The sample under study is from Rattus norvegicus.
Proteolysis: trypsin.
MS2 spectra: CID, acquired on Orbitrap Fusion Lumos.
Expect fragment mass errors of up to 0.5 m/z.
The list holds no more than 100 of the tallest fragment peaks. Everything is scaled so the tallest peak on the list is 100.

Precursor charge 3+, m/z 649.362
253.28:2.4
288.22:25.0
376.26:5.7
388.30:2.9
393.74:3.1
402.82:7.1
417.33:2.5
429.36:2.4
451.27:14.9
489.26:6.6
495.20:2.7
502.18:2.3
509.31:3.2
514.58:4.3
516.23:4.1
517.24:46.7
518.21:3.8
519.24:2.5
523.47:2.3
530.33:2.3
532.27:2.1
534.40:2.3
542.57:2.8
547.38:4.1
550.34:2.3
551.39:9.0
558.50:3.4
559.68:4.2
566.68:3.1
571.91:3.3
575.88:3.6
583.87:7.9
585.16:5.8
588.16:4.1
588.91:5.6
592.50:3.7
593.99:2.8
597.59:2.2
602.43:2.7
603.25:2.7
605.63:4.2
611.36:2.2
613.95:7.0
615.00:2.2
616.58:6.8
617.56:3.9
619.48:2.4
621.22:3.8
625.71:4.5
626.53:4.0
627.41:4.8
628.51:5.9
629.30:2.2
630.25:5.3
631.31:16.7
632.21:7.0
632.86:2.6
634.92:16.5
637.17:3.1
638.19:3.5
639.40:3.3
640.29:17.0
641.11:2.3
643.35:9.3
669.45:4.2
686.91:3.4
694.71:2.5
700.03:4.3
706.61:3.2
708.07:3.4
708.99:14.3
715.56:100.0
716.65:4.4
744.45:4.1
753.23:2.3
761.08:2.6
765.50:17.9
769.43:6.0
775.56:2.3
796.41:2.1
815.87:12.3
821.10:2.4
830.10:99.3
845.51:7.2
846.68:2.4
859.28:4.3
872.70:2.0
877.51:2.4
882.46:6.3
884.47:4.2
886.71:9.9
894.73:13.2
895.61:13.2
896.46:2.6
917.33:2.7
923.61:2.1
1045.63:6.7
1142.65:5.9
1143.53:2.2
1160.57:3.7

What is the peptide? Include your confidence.
[+229.1629]-SAEIRDAETTLLELR
P(correct): 0.99

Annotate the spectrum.
ion	m/z
y2	288.22
b2	388.30
y3	417.33
b6++	451.27
a3	489.26
b3	517.24
b3 isotope	518.21
y4	530.33
b8++	551.39
y5 or b10-H2O++	643.35
b11++	708.99
y12++	715.56
y6	744.45
b12++	765.50
y14++	815.87
b13++	830.10
y7	845.51
y7 isotope	846.68
b14++	886.71
y9	1045.63
y10	1160.57